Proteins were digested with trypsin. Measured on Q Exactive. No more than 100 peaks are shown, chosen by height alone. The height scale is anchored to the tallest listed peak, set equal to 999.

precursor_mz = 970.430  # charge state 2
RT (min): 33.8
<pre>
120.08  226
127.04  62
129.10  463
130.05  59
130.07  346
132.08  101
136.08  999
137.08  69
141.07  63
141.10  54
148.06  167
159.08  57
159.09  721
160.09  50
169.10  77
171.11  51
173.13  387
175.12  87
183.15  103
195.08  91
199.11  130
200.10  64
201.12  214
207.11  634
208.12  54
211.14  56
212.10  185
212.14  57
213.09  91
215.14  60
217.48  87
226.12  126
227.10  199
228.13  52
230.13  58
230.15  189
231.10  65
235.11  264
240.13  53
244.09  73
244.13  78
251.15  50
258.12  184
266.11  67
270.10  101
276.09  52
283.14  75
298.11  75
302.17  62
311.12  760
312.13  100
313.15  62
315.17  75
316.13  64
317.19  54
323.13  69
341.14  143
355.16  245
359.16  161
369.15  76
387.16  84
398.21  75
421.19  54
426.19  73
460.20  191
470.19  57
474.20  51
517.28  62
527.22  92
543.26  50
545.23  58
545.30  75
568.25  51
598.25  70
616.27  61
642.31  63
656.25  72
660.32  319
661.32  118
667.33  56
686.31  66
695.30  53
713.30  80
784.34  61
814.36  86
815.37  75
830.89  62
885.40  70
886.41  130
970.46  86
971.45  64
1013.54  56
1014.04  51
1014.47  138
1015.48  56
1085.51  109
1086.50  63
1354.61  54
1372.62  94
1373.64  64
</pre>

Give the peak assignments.
148.06 y1 +E; 311.12 y2 +Y; 568.25 y4 +WA; 201.12 b2 +SI; 302.17 b3 +T; 545.30 b5 +KD; 660.32 b6 +D; 886.41 b8 +PE; 1014.47 b9 +Q; 1085.51 b10 +A; 543.26 b10++; 1372.62 b13 +GTE; 130.05 y1-H2O; 642.31 b6-H2O; 1354.61 b13-H2O; 173.13 a2; 355.16 int. PEQ; 359.16 int. KDD; 421.19 int. WAY; 460.20 int. TKDD; 474.20 int. GTEW; 136.08 Imm-Y; 159.09 Imm-W; 137.08 Imm-Y isotope; 160.09 Imm-W isotope; 312.13 y2 isotope; 661.32 b6 isotope; 1015.48 b9 isotope; 1373.64 b13 isotope

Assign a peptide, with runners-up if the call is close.
SITKDDPEQAGTEWAYE
Conf.: 99%
Other contenders: n/a

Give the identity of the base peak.
m/z 136.08 is identified as Imm-Y, representing the immonium ion of tyrosine.